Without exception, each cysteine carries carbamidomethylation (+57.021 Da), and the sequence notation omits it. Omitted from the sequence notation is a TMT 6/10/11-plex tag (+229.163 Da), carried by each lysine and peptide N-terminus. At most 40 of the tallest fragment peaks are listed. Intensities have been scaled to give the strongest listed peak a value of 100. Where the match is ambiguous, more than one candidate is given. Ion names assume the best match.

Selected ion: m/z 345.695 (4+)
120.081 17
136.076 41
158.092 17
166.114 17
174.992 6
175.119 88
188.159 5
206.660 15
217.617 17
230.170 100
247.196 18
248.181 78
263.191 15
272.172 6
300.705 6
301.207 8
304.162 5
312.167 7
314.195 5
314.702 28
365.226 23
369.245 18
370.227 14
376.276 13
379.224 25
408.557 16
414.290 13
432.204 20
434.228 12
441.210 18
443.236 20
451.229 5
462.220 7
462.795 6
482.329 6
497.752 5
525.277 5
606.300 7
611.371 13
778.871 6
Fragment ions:
136.076	imm. Y
158.092	y_1-NH3
166.114	y_2²⁺
175.119	y_1
230.170	cleaved tag
312.167	y_4²⁺
314.195	y_2-NH3
314.702	b_3²⁺
379.224	b_4²⁺
432.204	y_6-H2O²⁺
441.210	y_6²⁺
443.236	y_3-NH3
482.329	b_2-NH3
497.752	y_7²⁺
525.277	b_6²⁺
606.300	y_4-NH3
611.371	b_3-NH3
Peptide: RLEEYERR
Probability correct: 99%
Molecular formula: C56[13C]4H99N18[15N]O18; Theoretical neutral mass: 1378.7520 Da; Intensity explained: 56%; Cleavages seen: 6 of 7; Protein: Ras GTPase-activating protein nGAP (RASAL2, Q9UJF2); Residues: 1006-1013; Stretches of unproven order: Y5-E6

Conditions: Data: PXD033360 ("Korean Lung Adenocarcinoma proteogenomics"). The material is from Homo sapiens. Sample details: material: lung tissue; clinical group: never-smoker lung adenocarcinoma without EGFR or ALK alteration; extract: tryptic peptides, high-pH reversed-phase fraction, global proteome; fraction: 24. Peptides were generated by digestion with trypsin. Instrument: Q Exactive, HCD.